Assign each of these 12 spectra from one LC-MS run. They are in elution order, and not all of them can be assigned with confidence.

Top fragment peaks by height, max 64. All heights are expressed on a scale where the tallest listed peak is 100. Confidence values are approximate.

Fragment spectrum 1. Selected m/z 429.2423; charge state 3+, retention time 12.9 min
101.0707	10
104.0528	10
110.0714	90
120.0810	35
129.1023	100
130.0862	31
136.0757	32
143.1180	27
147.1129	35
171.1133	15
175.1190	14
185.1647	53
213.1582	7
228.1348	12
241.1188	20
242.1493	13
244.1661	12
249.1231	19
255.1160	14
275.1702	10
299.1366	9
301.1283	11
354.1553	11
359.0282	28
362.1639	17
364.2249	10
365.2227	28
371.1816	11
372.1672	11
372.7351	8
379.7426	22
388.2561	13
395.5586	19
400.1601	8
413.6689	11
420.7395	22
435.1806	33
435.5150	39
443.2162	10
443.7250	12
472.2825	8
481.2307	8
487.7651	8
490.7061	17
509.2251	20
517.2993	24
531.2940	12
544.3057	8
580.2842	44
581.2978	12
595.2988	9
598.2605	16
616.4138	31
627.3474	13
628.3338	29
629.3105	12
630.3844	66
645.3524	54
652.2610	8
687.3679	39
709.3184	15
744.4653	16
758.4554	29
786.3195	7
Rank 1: TPLNIETNKQK (moderate, 80%)
Assignments: y1 147.1129, y2 275.1702, y8++ 487.7651, y9++ 544.3057, y10+++ 395.5586, y1-H2O 129.1023, y1-NH3 130.0862, a2 171.1133, imm(Q) 101.0707

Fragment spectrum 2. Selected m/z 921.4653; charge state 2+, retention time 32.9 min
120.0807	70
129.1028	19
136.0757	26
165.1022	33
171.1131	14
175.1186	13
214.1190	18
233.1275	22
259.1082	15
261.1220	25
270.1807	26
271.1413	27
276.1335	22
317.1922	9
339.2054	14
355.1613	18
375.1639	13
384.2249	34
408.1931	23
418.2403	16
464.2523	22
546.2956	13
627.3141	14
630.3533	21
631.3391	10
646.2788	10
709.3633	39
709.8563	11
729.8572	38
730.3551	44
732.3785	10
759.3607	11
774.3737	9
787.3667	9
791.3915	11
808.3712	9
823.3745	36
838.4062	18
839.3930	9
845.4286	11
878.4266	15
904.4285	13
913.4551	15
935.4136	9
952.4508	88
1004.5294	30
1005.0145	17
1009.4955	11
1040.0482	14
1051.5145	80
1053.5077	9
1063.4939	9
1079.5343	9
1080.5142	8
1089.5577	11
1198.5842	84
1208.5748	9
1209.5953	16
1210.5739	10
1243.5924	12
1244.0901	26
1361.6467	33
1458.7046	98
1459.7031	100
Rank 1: LGVNPYFVNEYQTAAR (very strong, 99%)
Assignments: y1 175.1186, y3 317.1922, y4 418.2403, y5 546.2956, y6 709.3633, y7 838.4062, y8 952.4508, y9 1051.5145, y10 1198.5842, y11 1361.6467, y12 1458.7046, y12++ 729.8572, b2 171.1131, b3 270.1807, b4 384.2249, b9 1004.5294, y8-NH3 935.4136, b5-NH3 464.2523, b6-NH3 627.3141, b7-NH3 774.3737, VN internal 214.1190, PY-CO internal 233.1275, PY internal 261.1220, GVN internal 271.1413, NPY internal 375.1639, PYF internal 408.1931, imm(F) 120.0807, imm(Y) 136.0757, y12++ isotope 730.3551, y12 isotope 1459.7031

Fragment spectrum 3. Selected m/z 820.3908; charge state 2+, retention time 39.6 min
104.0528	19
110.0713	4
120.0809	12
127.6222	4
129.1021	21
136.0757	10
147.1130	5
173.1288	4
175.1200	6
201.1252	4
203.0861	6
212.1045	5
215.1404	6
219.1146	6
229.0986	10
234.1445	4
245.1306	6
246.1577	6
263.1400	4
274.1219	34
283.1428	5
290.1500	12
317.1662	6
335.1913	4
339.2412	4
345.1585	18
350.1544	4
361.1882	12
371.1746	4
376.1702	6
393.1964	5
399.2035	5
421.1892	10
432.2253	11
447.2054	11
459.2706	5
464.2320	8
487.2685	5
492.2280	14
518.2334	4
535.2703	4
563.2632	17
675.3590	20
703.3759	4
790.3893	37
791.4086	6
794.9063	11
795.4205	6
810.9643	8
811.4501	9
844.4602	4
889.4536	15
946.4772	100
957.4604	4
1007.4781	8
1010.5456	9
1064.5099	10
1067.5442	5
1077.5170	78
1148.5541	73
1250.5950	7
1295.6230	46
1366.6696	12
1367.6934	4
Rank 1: AAMAFAMGVDCINVAR (strong, 90%)
Assignments: y1 175.1200, y2 246.1577, y4 459.2706, y6 675.3590, y7 790.3893, y8 889.4536, y9 946.4772, y10 1077.5170, y11 1148.5541, y12 1295.6230, y13 1366.6696, b3 274.1219, b4 345.1585, b5 492.2280, b6 563.2632, a4 317.1662, a5 464.2320, a6 535.2703, AM internal 203.0861, AF internal 219.1146, AFA internal 290.1500, MAF internal 350.1544, AMAF internal 421.1892, imm(M) 104.0528, imm(F) 120.0809

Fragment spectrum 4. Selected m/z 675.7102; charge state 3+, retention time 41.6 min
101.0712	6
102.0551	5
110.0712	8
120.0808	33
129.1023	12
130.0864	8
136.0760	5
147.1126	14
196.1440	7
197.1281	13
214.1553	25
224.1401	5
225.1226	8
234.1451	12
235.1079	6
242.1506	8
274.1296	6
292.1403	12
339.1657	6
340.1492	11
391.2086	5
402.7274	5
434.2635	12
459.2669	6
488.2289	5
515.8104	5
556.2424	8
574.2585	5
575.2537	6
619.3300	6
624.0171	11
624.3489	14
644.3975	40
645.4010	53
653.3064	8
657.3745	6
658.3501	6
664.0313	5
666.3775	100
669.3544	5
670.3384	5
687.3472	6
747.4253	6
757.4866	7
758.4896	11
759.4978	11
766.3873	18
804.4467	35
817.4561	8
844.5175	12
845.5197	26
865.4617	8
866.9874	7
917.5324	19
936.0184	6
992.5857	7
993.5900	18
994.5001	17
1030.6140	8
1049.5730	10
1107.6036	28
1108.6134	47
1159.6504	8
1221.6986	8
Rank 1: GPHVFDIVELLGKEETIK as its M+1 isotope (very strong, 99%)
Assignments: y1 147.1126, y5 619.3300, y6 747.4253, y7 804.4467, y7++ 402.7274, y8 917.5324, y8++ 459.2669, y9 1030.6140, y9++ 515.8104, y10 1159.6504, y14++ 817.4561, y15++ 866.9874, y16+++ 624.0171, b3 292.1403, b4 391.2086, b6 653.3064, b7 766.3873, b8 865.4617, b9 994.5001, y1-H2O 129.1023, y1-NH3 130.0864, b3-H2O 274.1296, imm(E) 102.0551, imm(H) 110.0712, imm(F) 120.0808, y16+++ isotope 624.3489

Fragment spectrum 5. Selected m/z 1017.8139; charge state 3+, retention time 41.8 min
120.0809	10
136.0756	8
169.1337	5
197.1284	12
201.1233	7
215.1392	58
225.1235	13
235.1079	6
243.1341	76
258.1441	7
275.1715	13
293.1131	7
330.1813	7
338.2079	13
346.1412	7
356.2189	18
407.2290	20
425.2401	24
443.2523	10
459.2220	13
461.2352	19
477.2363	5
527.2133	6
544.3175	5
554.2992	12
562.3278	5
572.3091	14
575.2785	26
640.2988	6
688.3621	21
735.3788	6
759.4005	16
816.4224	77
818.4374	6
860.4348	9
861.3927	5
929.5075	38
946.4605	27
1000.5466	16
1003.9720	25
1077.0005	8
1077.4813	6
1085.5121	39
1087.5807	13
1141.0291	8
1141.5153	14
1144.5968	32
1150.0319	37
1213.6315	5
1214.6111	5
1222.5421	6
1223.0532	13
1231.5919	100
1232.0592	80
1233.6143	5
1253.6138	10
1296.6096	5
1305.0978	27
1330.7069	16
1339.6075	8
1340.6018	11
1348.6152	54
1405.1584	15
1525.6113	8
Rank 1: ELLSFYEYDGDNGPVVSGSALGALNGEQK with a sodium ion in place of a proton (+21.982 Da); the site is not settled (strong, 90%)
Assignments: y2 275.1715, y4 461.2352, y5 575.2785, y6 688.3621, y7 759.4005, y8 816.4224, y9 929.5075, y10 1000.5466, y11 1087.5807, y12 1144.5968, y14 1330.7069, y20++ 946.4605, y21++ 1003.9720, y22++ 1085.5121, y23++ 1150.0319, y25++ 1305.0978, y26++ 1348.6152, y27++ 1405.1584, b2 243.1341, b3 356.2189, b4 443.2523, b13 1525.6113, y2-NH3 258.1441, y13-H2O 1213.6315, y13-NH3 1214.6111, y22-NH3++ 1077.0005, y23-H2O++ 1141.0291, y23-NH3++ 1141.5153, y24-H2O++ 1222.5421, y24-NH3++ 1223.0532, y26-H2O++ 1339.6075, b2-H2O 225.1235, b3-H2O 338.2079, b4-H2O 425.2401, b5-H2O 572.3091, b6-H2O 735.3788, a2 215.1392, PV-CO internal 169.1337, PV internal 197.1284, LS internal 201.1233, SF internal 235.1079, YE internal 293.1131, SFYE internal 527.2133, imm(F) 120.0809, imm(Y) 136.0756

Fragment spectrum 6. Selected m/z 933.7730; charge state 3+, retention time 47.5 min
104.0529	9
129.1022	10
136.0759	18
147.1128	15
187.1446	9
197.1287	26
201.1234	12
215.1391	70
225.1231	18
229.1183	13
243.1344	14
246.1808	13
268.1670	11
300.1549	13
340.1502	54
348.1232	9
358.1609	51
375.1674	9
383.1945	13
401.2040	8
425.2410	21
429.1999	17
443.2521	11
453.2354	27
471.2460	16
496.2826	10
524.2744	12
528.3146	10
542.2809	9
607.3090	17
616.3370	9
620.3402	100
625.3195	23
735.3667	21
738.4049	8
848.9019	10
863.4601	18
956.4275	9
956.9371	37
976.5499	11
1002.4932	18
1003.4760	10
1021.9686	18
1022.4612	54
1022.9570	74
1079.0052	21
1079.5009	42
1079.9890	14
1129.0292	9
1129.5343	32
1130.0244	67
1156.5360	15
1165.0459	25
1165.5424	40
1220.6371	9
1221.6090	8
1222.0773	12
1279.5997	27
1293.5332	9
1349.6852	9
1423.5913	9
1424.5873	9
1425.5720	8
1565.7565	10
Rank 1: EIDLATIMSEMTDEN[Deamidated]EIKDPNYVK (strong, 95%)
Assignments: y1 147.1128, y2 246.1808, y5 620.3402, y6 735.3667, y7 863.4601, y8 976.5499, y10 1220.6371, y11 1349.6852, y13 1565.7565, y14++ 848.9019, y16++ 956.9371, y17++ 1022.4612, y18++ 1079.0052, y19++ 1129.5343, y20++ 1165.0459, b2 243.1344, b3 358.1609, b4 471.2460, b5 542.2809, y1-H2O 129.1022, y20-NH3++ 1156.5360, b2-H2O 225.1231, b3-H2O 340.1502, b4-H2O 453.2354, b5-H2O 524.2744, b6-H2O 625.3195, b7-H2O 738.4049, b20-H2O++ 1130.0244, a2 215.1391, a4 443.2521, ID-CO internal 201.1234, ID internal 229.1183, DLA internal 300.1549, MSE internal 348.1232, PNY internal 375.1674, DLAT internal 401.2040, imm(M) 104.0529, imm(Y) 136.0759, y17++ isotope 1022.9570, y18++ isotope 1079.5009, y20++ isotope 1165.5424

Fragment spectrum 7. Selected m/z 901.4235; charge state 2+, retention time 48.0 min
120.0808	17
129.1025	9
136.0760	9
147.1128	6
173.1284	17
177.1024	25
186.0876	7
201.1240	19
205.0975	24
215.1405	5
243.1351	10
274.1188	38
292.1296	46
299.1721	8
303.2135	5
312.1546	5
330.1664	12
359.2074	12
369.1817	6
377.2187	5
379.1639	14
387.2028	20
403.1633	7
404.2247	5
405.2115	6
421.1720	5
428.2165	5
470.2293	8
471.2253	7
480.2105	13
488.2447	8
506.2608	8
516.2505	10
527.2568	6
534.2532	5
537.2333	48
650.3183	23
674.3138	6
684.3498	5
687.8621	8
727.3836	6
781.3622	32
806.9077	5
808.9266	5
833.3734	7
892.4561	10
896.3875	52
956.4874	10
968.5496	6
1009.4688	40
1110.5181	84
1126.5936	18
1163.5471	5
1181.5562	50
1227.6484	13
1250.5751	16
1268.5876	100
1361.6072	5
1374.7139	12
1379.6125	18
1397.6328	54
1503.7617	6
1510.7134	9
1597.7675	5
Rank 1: GFSLESATLDMLGTCEK (strong, 90%)
Assignments: y1 147.1128, y3 379.1639, y4 480.2105, y5 537.2333, y6 650.3183, y7 781.3622, y8 896.3875, y9 1009.4688, y10 1110.5181, y11 1181.5562, y12 1268.5876, y13 1397.6328, y14 1510.7134, b2 205.0975, b3 292.1296, b4 405.2115, b5 534.2532, y1-H2O 129.1025, y11-H2O 1163.5471, y12-H2O 1250.5751, y13-H2O 1379.6125, b3-H2O 274.1188, b4-H2O 387.2028, b5-H2O 516.2505, b7-H2O 674.3138, a2 177.1024, a4 377.2187, a5 506.2608, SL-CO internal 173.1284, SL internal 201.1240, TL internal 215.1405, LE internal 243.1351, SLE-H2O internal 312.1546, SLE internal 330.1664, imm(F) 120.0808

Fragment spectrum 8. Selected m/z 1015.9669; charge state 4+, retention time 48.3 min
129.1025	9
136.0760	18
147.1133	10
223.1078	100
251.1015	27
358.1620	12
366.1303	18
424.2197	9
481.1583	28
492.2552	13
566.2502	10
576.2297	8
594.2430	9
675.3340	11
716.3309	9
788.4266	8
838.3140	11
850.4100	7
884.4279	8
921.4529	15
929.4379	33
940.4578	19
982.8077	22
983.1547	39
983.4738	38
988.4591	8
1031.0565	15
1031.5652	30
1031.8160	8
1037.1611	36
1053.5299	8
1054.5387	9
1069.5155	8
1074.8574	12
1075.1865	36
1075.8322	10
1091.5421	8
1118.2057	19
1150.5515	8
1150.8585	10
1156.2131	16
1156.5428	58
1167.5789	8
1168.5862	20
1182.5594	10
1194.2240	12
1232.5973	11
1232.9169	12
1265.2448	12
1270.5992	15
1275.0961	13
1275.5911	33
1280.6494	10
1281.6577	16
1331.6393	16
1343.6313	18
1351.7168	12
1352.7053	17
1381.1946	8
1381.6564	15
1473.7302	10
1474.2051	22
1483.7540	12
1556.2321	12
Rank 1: SYDDLDELYGQ[Deamidated]VLGQYNRYMGHVSNNVGGVYENYK (very weak, 35%); else SYDDLDELYGQVLGQYNRYMGHVSNNVGGVYENYK as its M+1 isotope (very weak, 20%); else SYDDLDELYGQVLGQ[Deamidated]YNRYMGHVSNNVGGVYENYK (very weak, 15%); else SYDDLDELYGQVLGQYN[Deamidated]RYMGHVSNNVGGVYENYK (very weak, 10%)
Assignments under the best match: y1 147.1133, y3 424.2197, y5 716.3309, y8 929.4379, y12 1343.6313, y16++ 884.4279, y20++ 1182.5594, y22++ 1275.0961, y22+++ 850.4100, y23++ 1331.6393, y24++ 1381.1946, y26++ 1474.2051, y26+++ 983.1547, y28+++ 1075.1865, y29+++ 1118.2057, y30+++ 1156.5428, y31+++ 1194.2240, y32+++ 1232.5973, b2 251.1015, b3 366.1303, b4 481.1583, b5 594.2430, b7 838.3140, y1-H2O 129.1025, b5-H2O 576.2297, a2 223.1078, a5 566.2502, LDE internal 358.1620, imm(Y) 136.0760, y22++ isotope 1275.5911

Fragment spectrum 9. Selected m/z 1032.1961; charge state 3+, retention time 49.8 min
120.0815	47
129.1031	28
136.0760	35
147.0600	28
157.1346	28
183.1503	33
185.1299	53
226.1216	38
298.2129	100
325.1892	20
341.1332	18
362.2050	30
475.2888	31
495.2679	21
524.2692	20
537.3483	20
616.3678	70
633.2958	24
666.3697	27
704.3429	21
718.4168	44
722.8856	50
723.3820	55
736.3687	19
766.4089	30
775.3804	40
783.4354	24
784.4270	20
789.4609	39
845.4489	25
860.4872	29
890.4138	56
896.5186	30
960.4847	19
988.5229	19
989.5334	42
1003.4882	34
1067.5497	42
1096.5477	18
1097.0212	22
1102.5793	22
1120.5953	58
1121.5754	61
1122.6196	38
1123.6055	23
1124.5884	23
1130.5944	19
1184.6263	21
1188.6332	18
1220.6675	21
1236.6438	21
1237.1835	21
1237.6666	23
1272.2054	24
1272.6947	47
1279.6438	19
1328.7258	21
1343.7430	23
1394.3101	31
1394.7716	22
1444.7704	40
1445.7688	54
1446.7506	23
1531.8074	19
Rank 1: QLEGIELIASENFTSPQVM[Oxidation]EAAGSVLTNK as its M+2 isotope (strong, 90%)
Assignments: y3 362.2050, y4 475.2888, y7 718.4168, y8 789.4609, y9 860.4872, y10 989.5334, y10++ 495.2679, b7 783.4354, b8 896.5186, b13 1444.7704, y1-H2O 129.1031, b5-NH3 524.2692, b7-NH3 766.4089, b12-H2O 1279.6438, imm(F) 120.0815, b13 isotope 1445.7688

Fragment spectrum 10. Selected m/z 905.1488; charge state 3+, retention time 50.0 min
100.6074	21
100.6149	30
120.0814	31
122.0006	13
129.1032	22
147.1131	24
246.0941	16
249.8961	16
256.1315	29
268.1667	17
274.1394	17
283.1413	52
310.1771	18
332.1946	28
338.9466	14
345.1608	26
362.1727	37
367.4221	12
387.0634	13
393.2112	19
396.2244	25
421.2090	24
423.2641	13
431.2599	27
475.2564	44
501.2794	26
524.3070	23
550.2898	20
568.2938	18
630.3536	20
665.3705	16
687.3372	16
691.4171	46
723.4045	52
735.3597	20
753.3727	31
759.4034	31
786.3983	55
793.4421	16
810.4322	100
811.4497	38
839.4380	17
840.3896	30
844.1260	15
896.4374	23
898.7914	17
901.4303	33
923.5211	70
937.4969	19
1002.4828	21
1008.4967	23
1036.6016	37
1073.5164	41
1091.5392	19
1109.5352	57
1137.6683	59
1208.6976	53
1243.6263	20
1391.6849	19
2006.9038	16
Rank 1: TTAFFGGASPATPANIATLLSAQTIYK as its M+1 isotope (strong, 95%)
Assignments: y1 147.1131, y2 310.1771, y3 423.2641, y4 524.3070, y6 723.4045, y7 810.4322, y8 923.5211, y9 1036.6016, y10 1137.6683, y11 1208.6976, b3 274.1394, b4 421.2090, b9 840.3896, b11 1008.4967, b12 1109.5352, b15 1391.6849, y1-H2O 129.1032, y15-H2O++ 793.4421, b3-H2O 256.1315, b8-H2O 735.3597, a4 393.2112, PAN internal 283.1413, PANI internal 396.2244, imm(F) 120.0814

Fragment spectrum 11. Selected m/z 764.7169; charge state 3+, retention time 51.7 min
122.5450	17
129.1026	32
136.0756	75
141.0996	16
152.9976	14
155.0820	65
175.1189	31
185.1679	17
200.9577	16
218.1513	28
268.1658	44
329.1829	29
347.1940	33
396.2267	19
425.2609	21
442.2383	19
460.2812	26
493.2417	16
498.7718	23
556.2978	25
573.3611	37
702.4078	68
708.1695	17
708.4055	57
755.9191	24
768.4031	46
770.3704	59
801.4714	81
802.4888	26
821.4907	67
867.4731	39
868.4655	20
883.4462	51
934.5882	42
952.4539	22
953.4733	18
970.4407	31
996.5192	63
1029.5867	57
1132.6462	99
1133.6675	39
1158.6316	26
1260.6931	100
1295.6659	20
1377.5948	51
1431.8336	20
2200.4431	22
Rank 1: KYDFDTLSYEDIVELIEAK as its M+1 isotope (very strong, 99%)
Assignments: y2 218.1513, y3 347.1940, y4 460.2812, y5 573.3611, y6 702.4078, y7 801.4714, y9 1029.5867, y10 1158.6316, b11 1377.5948, y1-H2O 129.1026, y3-H2O 329.1829, b8-H2O 952.4539, imm(Y) 136.0756

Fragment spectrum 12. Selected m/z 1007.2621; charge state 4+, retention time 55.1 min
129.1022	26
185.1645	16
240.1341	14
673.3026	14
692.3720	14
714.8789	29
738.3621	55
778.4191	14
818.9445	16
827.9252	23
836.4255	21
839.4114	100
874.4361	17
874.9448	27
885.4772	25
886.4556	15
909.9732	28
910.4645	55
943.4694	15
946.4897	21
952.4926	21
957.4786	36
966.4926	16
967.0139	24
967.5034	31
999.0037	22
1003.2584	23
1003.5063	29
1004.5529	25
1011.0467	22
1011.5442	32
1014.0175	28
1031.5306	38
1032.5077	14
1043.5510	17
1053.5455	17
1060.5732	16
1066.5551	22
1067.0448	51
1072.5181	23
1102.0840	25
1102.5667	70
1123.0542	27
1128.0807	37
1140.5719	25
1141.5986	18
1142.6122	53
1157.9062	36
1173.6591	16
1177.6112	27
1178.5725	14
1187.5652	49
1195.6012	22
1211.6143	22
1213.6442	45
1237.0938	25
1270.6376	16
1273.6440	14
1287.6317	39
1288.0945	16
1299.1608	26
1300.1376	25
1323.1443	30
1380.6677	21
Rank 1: GTVATGRIETGVANTGDAVDIIGM[Oxidation]GAEKLASTITGVEMFR as its M+1 isotope (strong, 85%)
Assignments: y6 738.3621, y7 839.4114, y8 952.4926, y9 1053.5455, y10 1140.5719, y11 1211.6143, y18++ 957.4786, y19++ 1014.0175, y21++ 1128.0807, y22++ 1177.6112, y24++ 1270.6376, y25++ 1299.1608, y38++++ 967.5034, b9 885.4772, b11 1043.5510, b12 1142.6122, b13 1213.6442, b15++ 714.8789, b18++ 836.4255, b20++ 943.4694, b3-H2O 240.1341, b25-NH3++ 1178.5725

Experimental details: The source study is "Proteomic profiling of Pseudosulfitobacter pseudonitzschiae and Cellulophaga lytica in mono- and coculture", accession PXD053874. The study's record names Cellulophaga lytica and Pseudosulfitobacter pseudonitzschiae. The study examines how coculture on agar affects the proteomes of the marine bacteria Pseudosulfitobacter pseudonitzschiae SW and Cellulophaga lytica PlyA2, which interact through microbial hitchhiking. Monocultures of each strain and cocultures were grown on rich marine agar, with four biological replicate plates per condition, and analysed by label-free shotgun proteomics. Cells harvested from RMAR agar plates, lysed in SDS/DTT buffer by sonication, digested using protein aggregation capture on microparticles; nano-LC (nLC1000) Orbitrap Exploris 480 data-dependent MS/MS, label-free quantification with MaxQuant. Sample conditions: material: cells from agar colonies; medium: RMAR agar (1.2% agar). The peptides result from digestion with trypsin. MS2 spectra: HCD, acquired on Orbitrap Exploris 480.